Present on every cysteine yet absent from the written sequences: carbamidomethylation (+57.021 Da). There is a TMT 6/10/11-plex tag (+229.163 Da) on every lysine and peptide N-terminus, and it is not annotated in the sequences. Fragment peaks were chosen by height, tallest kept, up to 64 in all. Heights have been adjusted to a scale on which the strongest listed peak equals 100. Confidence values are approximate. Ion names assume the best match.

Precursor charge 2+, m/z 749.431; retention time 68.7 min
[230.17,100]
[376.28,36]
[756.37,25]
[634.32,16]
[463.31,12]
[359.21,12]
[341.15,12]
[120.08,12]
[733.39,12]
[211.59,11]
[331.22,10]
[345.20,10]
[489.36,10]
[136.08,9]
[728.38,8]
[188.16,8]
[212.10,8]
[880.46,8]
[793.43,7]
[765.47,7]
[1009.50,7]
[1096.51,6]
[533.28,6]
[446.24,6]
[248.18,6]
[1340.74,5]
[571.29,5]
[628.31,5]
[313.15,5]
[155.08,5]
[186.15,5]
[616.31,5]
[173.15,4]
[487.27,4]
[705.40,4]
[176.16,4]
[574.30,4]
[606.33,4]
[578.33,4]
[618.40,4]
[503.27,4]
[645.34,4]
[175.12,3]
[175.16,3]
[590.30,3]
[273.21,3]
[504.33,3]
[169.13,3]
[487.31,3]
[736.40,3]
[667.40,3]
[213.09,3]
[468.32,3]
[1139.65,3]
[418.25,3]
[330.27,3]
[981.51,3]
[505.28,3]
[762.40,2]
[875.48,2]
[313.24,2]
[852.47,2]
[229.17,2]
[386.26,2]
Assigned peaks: [(120.08, "immonium F"), (230.17, "whole tag"), (331.22, "a1"), (359.21, "b1"), (376.28, "y1"), (418.25, "a2"), (446.24, "b2"), (489.36, "y2"), (505.28, "a3"), (533.28, "b3"), (606.33, "a4"), (616.31, "b4-H2O"), (618.40, "y3"), (634.32, "b4"), (705.40, "a5"), (733.39, "b5"), (765.47, "y4"), (852.47, "a6"), (880.46, "b6"), (981.51, "a7"), (1009.50, "b7"), (1139.65, "y8")]
Suggested sequence: ESSTVFELK, 99%
PTMs: only the fixed ones
Calculated mass: 1496.8492 Da
Share of listed intensity explained: 54%
Bonds covered: 8 of 8
Neutral mass: 1496.847 Da
Probable co-eluting peptide: DPEGQPGGELMLGGTDSK (3+, m/z 749.39): y2 463.31, b3 571.29, y3 578.33, b4 628.31, y5 736.40, b5 756.37, y6 793.43, b9 1096.51

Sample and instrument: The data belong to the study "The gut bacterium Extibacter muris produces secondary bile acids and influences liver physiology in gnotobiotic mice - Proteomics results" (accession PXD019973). The sample was obtained from Mus musculus. Recorded for this sample: material: liver. The sample was digested using trypsin. Analysis was carried out on Q Exactive HF.